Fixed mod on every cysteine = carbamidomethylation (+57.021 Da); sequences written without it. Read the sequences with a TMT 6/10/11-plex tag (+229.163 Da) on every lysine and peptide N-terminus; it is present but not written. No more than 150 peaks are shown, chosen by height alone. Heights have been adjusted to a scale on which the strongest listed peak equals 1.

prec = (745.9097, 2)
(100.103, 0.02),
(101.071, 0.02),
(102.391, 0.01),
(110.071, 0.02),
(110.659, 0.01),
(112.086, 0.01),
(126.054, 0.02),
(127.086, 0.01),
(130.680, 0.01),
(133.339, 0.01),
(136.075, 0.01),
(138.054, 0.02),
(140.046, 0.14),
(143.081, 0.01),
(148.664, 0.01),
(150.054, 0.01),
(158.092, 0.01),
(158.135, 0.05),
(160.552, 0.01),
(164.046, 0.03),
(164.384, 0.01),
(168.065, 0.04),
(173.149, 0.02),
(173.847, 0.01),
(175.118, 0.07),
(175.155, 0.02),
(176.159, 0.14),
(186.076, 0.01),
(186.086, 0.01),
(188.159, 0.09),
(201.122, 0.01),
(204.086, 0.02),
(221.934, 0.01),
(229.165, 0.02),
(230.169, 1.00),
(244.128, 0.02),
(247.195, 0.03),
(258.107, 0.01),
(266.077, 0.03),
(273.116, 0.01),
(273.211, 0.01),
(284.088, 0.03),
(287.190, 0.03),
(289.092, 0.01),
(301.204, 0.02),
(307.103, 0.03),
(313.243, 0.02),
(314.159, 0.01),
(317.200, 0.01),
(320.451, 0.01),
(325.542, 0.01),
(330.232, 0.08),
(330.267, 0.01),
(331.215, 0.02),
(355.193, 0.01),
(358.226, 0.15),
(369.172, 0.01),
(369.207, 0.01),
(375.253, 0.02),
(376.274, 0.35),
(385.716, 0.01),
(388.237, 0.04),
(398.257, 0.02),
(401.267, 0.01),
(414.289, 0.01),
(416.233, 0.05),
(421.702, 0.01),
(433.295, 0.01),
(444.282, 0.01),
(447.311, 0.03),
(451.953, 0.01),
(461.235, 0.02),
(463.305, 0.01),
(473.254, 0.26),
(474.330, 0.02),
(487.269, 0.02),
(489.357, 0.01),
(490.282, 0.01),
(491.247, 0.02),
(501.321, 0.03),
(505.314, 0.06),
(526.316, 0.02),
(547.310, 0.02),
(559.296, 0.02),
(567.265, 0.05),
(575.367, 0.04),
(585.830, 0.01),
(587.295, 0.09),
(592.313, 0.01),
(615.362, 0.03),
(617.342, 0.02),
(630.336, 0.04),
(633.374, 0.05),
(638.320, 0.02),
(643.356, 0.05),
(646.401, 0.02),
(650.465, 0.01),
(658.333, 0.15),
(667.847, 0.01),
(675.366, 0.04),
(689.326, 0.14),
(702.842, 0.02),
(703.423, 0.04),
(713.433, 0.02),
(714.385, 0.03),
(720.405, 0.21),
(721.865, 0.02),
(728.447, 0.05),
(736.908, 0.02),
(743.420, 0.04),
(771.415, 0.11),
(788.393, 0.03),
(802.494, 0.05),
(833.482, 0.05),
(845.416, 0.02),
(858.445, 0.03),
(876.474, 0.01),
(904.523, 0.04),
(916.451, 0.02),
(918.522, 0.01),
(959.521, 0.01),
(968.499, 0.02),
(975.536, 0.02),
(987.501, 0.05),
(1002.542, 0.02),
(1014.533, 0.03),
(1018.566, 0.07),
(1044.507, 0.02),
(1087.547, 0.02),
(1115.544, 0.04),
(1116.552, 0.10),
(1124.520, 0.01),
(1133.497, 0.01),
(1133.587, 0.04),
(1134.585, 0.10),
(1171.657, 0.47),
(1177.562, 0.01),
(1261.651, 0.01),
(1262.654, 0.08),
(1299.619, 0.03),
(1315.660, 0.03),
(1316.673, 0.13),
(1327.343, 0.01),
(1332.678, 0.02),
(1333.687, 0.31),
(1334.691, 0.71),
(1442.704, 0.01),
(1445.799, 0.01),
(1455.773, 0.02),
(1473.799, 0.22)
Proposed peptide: QDNAISQEK
Confidence: 0.99
PTMs: only the fixed ones
Share of listed intensity explained: 38%
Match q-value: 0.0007
Source protein: Protein farnesyltransferase subunit beta (NEMVEDRAFT_v1g161979, A7RRP9)
Organism: Nematostella vectensis
Interpreted peaks: 101.071 -> Q immonium, 230.169 -> tag ion, 330.232 -> a1, 358.226 -> b1, 376.274 -> y1, 473.254 -> b2, 505.314 -> y2, 559.296 -> a3, 587.295 -> b3, 615.362 -> y3-H2O, 630.336 -> a4, 633.374 -> y3, 658.333 -> b4, 720.405 -> y4, 736.908 -> parent-H2O++, 743.420 -> a5, 771.415 -> b5, 833.482 -> y5, 858.445 -> b6, 904.523 -> y6, 968.499 -> b7-H2O, 1018.566 -> y7, 1087.547 -> a8, 1115.544 -> b8, 1133.587 -> y8

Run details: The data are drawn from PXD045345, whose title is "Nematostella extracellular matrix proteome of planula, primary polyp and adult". The material is from Nematostella vectensis. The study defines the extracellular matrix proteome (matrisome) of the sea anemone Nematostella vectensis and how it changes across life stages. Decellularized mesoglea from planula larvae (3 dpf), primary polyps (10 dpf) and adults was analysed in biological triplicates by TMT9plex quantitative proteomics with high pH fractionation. Sample conditions: material: decellularized mesoglea (extracellular matrix). Digestion enzyme: trypsin. The measurements were made on Q Exactive.